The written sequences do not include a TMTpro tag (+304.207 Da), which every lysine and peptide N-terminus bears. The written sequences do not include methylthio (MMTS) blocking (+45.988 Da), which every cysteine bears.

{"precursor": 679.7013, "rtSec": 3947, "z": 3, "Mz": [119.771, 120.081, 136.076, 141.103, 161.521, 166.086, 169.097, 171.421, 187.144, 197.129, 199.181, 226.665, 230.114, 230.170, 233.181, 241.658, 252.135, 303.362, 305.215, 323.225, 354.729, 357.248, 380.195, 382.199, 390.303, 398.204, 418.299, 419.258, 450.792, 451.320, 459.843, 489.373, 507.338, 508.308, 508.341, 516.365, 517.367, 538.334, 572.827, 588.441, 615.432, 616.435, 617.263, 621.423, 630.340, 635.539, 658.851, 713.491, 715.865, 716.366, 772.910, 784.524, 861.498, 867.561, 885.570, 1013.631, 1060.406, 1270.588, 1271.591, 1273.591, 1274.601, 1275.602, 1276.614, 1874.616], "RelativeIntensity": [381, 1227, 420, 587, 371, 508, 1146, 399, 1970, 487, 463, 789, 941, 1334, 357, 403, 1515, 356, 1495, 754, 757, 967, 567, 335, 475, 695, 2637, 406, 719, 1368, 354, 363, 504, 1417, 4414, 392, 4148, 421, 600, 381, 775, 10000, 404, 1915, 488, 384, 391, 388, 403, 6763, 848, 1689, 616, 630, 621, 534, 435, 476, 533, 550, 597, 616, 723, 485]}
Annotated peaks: {"y1 +F": 166.09, "b2^2 +YK": 450.79, "b3^2 +D": 508.31, "b4^2 +E": 572.83, "b5^2 +D": 630.34, "b6^2 +G": 658.85, "b7^2 +D": 716.37, "b8^2 +L": 772.91, "imm. F": 120.08, "imm. Y": 136.08, "tag ion": 305.22}
First choice: YKDEDGDLITIF (prob. 99%)
Monoisotopic mass: 2036.0963 Da; Precursor mass error: -7.0 ppm; Backbone bonds with an ion: 8 of 11; Neutral mass: 2036.082 Da; Stretches of unproven order: Y1-K2, I9-I11

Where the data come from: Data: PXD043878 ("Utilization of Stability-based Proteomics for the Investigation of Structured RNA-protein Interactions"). The origin of the sample is Homo sapiens. Sample conditions: strain: LNCaP; material: nuclear lysate. Protein cleavage by trypsin. The measurements used Orbitrap Exploris 480 as the mass spectrometer and HCD for fragmentation.